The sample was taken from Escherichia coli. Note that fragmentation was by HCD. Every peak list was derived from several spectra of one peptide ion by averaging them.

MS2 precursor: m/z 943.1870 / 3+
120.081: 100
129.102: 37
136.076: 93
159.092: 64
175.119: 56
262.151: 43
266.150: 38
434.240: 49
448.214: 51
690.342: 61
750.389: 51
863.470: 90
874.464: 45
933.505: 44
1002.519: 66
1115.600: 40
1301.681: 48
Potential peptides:
1) HQVNVTALVPPAVSLWLQALIEGESR - 90%
Chemical formula: C128H207N35O37 | Monoisotopic mass: 2826.5392 Da | Explained intensity: 72% | Backbone bonds with an ion: 11 of 25 | Source protein: Enterobactin synthase component E (entE, P10378) | Location: 271-296
Fragment assignments: 159.092 [imm. W]; 175.119 [y1]; 262.151 [y2]; 266.150 [int PPA]; 448.214 [y4]; 690.342 [y6]; 750.389 [b7]; 863.470 [b8]; 874.464 [y8]; 933.505 [y17²⁺]; 1002.519 [y9]; 1115.600 [y10]; 1301.681 [y11]